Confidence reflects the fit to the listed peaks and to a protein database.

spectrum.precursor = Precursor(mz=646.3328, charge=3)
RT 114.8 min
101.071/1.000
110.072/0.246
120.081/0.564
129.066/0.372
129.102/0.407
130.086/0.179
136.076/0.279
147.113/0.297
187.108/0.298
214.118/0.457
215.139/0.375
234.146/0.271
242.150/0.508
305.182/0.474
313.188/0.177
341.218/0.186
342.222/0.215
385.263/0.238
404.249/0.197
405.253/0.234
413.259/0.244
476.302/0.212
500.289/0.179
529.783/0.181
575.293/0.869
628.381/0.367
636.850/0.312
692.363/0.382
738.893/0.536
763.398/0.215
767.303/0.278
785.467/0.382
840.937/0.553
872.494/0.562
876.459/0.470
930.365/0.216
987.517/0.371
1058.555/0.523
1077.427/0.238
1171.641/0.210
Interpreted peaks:
* 147.11 = y1+ +K
* 785.47 = y7+
* 872.49 = y8+ +S
* 987.52 = y9+ +D
* 1058.56 = y10+ +A
* 529.78 = y10++
* 1171.64 = y11+ +I
* 636.85 = y12++ +T
* 738.89 = y14++ +GF
* 840.94 = y16++ +GF
* 129.07 = b2+ +GA
* 129.10 = y1-H2O+
* 130.09 = y1-NH3+
* 101.07 = a2+
* 215.14 = internal TI
* 120.08 = F immonium
Proposed peptide: GAQGFGFTIADSPTGQRVK
P(correct): 0.99
Mods: none
Calculated monoisotopic mass: 1935.9803 Da
Precursor error: -1.9 ppm
Taxon: Homo sapiens
Neutral mass: 1935.977 Da

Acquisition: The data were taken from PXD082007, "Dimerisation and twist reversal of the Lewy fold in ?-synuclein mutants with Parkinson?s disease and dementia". Sampled organism(s): Homo sapiens. Sample details: material: brain; extract: sarkosyl-insoluble fraction; method: label-free LC-MS/MS, Q Exactive Plus. Protease for the digest: trypsin. Method used for fragmentation: HCD.